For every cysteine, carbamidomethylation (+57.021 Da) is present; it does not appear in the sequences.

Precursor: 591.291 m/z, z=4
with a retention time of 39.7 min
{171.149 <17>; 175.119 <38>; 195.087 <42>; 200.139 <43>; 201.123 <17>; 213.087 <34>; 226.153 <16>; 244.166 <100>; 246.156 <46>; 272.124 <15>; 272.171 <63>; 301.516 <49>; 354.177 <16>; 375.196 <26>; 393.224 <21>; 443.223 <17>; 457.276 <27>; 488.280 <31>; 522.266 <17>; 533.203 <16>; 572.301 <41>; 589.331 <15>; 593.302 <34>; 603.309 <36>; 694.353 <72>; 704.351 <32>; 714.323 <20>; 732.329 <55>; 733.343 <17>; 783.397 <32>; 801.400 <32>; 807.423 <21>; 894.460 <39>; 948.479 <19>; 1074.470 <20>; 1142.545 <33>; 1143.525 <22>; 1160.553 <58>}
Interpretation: KATGVDCVGDAKPDFPTDLEAR 99%
Mods: only the fixed ones | Molecular formula: C100H160N28O36S | Share of listed intensity explained: 54% | Cleavages seen: 14 of 21 | Source protein: ABC transporter substrate-binding protein (OGH68_23870, A0ABY6IDD0) | Protein's organism: Streptomyces peucetius | Observed mass: 2361.135 Da | Residues the ladder does not order: K1-A2, T3-V5, V8-A11, P13-D14
Peak annotations:
{171.149 <17> <unknown>; 175.119 <38> <y1+>; 195.087 <42> <unknown>; 200.139 <43> <b2+>; 201.123 <17> <unknown>; 213.087 <34> <PD internal>; 226.153 <16> <KP internal>; 244.166 <100> <unknown>; 246.156 <46> <y2+>; 272.124 <15> <GVD internal>; 272.171 <63> <unknown>; 301.516 <49> <unknown>; 354.177 <16> <unknown>; 375.196 <26> <y3+>; 393.224 <21> <unknown>; 443.223 <17> <unknown>; 457.276 <27> <b5+>; 488.280 <31> <y4+>; 522.266 <17> <unknown>; 533.203 <16> <unknown>; 572.301 <41> <b6+>; 589.331 <15> <unknown>; 593.302 <34> <unknown>; 603.309 <36> <y5+>; 694.353 <72> <unknown>; 704.351 <32> <y6+>; 714.323 <20> <b7-H2O+>; 732.329 <55> <b7+>; 733.343 <17> <unknown>; 783.397 <32> <y7-H2O+>; 801.400 <32> <y7+>; 807.423 <21> <unknown>; 894.460 <39> <unknown>; 948.479 <19> <y8+>; 1074.470 <20> <b11+>; 1142.545 <33> <y10-H2O+>; 1143.525 <22> <y10-NH3+>; 1160.553 <58> <y10+>}

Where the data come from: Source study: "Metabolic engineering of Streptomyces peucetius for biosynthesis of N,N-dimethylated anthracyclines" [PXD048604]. The biological material was derived from Streptomyces peucetius subsp. caesius. Peptides were generated by digestion with trypsin. Instrument: Q Exactive HF, HCD.